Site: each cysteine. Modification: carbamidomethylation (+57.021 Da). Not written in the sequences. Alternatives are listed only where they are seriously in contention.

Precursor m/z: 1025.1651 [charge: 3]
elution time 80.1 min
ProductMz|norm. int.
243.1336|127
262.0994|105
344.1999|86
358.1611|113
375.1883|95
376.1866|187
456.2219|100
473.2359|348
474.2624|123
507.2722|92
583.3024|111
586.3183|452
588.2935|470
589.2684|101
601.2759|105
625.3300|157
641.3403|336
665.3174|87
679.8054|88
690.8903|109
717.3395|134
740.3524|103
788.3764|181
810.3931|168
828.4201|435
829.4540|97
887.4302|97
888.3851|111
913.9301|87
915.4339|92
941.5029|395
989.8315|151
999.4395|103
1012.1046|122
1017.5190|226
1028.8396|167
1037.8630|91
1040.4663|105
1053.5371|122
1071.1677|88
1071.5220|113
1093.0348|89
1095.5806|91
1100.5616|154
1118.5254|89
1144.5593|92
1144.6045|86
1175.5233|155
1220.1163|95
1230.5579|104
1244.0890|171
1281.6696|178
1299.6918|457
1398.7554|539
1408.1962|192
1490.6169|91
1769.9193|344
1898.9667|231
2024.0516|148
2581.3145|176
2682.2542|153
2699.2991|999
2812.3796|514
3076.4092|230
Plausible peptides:
#1 SATNVLGNALATSVVGQWEGNDTAENVIEN, probability 0.99
Mods: none | Elemental formula: C129H205N37O50 | Precursor error: +3.2 ppm | Matched intensity: 58% | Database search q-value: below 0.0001 | From protein: Na+/H+-dicarboxylate symporter (SAMN05444388_10245, A0A1M5ID23) | Position in protein: 397-426 | Taxon: Flavobacterium johnsoniae | Measured neutral mass: 3072.473 Da | Stretches of unproven order: S1-V5, G7-A9, A11-V14, G16-Q17, G20-T23, E29-N30
Explained peaks:
- internal-IE, 243.1336
- y2, 262.0994
- y3-NH3, 358.1611
- y3, 375.1883
- b5, 473.2359
- y4, 474.2624
- b6, 586.3183
- y5, 588.2935
- b7-H2O, 625.3300
- y6, 717.3395
- b8-NH3, 740.3524
- y7, 788.3764
- b9, 828.4201
- b10, 941.5029
- b12-H2O, 1095.5806
- y11, 1175.5233
- b14-H2O, 1281.6696
- b14, 1299.6918
- b15, 1398.7554
- y13, 1490.6169
- b18, 1769.9193
- b19, 1898.9667
- b27-NH3, 2682.2542
- b27, 2699.2991
- b28, 2812.3796

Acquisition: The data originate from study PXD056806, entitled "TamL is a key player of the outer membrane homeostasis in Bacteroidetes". The sample was taken from Flavobacterium johnsoniae. Sample details: medium: CYE medium. Digestion protease: trypsin. The mass spectrometer used for acquisition was timsTOF Pro.